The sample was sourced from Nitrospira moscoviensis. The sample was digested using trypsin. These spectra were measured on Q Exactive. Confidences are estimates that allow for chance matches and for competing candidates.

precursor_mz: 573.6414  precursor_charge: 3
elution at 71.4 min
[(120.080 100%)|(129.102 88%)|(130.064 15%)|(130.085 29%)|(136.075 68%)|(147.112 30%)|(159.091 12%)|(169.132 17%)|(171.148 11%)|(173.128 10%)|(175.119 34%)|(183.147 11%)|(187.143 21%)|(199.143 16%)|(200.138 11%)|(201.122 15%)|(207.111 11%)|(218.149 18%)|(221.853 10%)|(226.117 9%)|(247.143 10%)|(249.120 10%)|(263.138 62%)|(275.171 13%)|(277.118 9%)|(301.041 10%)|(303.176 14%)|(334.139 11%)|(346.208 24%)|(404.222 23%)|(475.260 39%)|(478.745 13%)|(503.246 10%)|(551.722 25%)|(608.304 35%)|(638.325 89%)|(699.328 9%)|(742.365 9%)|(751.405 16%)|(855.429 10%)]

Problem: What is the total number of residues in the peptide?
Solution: The peptide has 17 residues.

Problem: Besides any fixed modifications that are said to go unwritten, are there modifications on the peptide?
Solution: The answer is no.

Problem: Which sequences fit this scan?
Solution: LSLGNQAGNLLYATGAR
Probability: 99%

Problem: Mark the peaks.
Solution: 175.12 (y1+), 303.18 (y3+), 404.22 (y4+), 475.26 (y5+), 638.33 (y6+), 751.41 (y7+), 201.12 (b2+), 855.43 (b9+), 173.13 (a2+), 136.08 (Y immonium)

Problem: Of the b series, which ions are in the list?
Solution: b2 and b9.